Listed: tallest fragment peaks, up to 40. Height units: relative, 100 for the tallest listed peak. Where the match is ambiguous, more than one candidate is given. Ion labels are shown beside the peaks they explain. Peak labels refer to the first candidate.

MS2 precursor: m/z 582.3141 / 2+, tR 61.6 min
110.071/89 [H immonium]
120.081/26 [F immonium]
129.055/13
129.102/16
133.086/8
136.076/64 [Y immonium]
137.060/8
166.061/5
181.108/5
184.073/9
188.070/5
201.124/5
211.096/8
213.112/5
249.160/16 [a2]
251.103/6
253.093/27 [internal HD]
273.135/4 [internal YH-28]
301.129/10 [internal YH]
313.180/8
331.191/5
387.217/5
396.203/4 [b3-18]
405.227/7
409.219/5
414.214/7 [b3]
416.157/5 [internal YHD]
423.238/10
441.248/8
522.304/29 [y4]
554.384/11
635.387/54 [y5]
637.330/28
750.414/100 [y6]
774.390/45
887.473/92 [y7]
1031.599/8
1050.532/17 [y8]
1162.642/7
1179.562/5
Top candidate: LYHDIFSRL
Estimated confidence: 99%
Modified residues: none
Precursor error: +0.1 ppm
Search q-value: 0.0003
Source protein: Nuclear factor erythroid 2-related factor 3 (NFE2L3, Q9Y4A8)
Residues: 641-649
Order not fixed by the main ion series: F6-L9

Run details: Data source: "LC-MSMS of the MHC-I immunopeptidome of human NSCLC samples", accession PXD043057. Derived from Homo sapiens. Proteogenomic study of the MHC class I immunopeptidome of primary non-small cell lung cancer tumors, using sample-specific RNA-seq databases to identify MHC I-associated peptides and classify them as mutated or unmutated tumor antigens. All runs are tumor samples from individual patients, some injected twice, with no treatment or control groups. The sample: material: lung tumor tissue; clinical group: non-small cell lung carcinoma; extract: MHC class I immunoprecipitation (W6/32), eluted peptides. A protease was not used on the sample before the peptides were measured. Recorded on orbitrap.